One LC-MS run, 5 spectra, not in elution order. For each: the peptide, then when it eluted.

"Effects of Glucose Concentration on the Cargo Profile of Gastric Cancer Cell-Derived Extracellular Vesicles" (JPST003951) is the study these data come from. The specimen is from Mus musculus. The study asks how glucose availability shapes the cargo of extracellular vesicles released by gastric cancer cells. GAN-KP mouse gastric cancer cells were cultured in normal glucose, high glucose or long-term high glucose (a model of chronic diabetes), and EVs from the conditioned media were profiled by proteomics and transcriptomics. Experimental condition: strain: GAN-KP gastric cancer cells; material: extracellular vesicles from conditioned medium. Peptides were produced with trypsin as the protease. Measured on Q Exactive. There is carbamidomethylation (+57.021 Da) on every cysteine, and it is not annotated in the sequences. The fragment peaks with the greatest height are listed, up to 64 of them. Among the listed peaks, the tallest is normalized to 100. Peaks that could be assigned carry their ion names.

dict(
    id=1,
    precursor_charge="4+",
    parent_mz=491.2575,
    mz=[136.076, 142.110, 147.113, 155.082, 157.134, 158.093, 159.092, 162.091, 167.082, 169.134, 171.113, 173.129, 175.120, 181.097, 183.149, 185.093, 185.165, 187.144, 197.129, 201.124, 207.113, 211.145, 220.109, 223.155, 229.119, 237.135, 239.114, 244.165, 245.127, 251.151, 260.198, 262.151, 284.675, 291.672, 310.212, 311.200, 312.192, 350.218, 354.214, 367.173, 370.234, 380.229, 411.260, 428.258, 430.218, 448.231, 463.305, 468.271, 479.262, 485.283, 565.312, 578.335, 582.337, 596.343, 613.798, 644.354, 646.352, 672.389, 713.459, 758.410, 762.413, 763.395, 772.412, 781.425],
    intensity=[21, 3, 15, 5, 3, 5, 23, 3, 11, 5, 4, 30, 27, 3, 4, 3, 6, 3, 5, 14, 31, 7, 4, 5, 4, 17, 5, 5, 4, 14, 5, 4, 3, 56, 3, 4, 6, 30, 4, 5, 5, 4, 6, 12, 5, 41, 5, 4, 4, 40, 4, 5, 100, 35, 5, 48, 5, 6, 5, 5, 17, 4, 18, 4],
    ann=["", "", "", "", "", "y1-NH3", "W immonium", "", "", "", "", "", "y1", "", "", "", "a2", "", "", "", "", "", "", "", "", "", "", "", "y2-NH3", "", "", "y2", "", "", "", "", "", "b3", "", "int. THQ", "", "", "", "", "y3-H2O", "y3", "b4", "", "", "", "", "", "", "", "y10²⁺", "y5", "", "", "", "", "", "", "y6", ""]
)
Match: LVHLWSSETHQPVWSR [almost certain, 99%]
Eluted at 34.7 min

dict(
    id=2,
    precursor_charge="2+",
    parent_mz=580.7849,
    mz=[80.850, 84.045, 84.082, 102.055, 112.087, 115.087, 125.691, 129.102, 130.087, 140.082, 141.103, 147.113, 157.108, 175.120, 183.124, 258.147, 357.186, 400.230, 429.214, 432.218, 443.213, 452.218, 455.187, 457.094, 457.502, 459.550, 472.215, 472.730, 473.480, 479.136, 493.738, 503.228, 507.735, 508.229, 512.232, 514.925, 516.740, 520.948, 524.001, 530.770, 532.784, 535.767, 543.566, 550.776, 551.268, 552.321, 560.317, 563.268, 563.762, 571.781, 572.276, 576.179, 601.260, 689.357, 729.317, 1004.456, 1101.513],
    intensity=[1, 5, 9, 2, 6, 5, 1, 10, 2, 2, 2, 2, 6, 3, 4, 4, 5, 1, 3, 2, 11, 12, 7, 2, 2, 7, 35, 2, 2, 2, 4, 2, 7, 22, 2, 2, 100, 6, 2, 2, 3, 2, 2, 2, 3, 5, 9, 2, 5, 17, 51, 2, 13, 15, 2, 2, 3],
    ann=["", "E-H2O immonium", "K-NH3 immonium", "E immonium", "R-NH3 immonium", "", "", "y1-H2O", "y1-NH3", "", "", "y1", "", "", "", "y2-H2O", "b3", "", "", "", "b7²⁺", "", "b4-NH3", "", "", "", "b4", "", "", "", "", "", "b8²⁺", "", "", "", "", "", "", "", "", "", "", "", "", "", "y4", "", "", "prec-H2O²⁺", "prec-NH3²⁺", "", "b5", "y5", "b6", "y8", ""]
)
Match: RAEDEQREK [almost certain, 99%]
Eluted at 4.6 min

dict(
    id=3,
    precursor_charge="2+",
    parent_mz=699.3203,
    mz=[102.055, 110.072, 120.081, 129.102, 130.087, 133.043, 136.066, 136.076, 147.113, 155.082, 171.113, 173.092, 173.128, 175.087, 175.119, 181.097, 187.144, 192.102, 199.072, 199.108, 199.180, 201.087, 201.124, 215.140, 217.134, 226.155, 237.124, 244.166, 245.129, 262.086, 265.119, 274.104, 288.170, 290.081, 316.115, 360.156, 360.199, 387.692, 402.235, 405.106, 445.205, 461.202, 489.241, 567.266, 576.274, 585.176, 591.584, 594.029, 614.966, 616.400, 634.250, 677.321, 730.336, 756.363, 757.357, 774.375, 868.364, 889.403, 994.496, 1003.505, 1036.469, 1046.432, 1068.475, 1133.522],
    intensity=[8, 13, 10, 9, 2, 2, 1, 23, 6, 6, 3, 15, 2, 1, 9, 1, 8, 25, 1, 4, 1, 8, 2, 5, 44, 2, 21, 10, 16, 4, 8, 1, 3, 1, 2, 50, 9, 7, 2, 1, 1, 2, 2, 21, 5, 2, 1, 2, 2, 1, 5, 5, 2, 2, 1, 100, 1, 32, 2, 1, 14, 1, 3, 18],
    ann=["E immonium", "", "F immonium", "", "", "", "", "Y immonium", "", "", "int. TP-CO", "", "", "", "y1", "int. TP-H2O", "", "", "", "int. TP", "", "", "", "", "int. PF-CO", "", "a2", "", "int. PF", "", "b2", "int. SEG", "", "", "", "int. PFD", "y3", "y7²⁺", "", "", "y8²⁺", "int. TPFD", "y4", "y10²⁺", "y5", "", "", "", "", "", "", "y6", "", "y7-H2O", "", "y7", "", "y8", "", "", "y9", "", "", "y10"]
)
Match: YTPFDPTSEGQR [almost certain, 99%]
Eluted at 26.9 min

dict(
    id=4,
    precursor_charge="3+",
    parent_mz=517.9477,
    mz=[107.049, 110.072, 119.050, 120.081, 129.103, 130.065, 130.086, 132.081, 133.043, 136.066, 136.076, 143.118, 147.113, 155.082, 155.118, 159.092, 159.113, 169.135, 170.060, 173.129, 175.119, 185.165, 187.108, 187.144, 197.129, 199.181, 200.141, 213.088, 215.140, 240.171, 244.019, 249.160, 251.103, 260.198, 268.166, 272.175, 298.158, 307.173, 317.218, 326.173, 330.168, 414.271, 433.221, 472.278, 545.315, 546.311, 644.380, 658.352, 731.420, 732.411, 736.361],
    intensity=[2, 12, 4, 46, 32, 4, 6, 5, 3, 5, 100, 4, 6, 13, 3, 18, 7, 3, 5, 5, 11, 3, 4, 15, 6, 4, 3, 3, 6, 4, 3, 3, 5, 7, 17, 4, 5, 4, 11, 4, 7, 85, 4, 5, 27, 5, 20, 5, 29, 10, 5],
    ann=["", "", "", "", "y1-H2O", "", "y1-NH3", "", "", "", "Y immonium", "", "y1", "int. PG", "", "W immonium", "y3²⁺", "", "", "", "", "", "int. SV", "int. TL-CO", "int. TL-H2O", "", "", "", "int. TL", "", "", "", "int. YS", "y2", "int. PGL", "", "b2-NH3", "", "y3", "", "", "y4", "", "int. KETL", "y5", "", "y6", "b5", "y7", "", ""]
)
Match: WKETLYSVMPGLK [almost certain, 99%]
Eluted at 44.1 min

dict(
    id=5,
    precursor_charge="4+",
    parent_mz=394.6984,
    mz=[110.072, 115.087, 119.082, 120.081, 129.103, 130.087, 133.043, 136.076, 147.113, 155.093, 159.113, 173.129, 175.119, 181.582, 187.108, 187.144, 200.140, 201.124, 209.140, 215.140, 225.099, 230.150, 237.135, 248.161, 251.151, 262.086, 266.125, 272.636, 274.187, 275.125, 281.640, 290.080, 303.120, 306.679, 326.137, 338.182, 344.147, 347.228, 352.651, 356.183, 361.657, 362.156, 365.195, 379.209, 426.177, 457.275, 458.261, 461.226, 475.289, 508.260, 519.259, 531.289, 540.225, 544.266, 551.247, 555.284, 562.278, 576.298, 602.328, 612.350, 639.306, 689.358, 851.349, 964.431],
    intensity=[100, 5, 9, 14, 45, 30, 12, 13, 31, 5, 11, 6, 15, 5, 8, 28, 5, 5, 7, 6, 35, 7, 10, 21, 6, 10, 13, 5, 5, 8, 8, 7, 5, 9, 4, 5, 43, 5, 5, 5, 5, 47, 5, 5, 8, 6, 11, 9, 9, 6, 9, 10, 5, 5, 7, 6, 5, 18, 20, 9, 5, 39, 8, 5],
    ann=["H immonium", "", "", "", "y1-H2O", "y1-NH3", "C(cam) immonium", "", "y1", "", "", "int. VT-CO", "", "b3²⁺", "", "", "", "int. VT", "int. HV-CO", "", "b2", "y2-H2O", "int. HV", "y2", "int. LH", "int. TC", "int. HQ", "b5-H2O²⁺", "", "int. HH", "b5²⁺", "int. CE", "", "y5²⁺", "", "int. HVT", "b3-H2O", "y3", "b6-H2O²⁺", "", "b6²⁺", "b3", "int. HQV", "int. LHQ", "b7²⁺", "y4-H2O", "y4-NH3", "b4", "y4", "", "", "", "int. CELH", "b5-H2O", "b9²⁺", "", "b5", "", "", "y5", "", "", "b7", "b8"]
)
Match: SHHVTCELHQVTK [almost certain, 99%]
Eluted at 7.0 min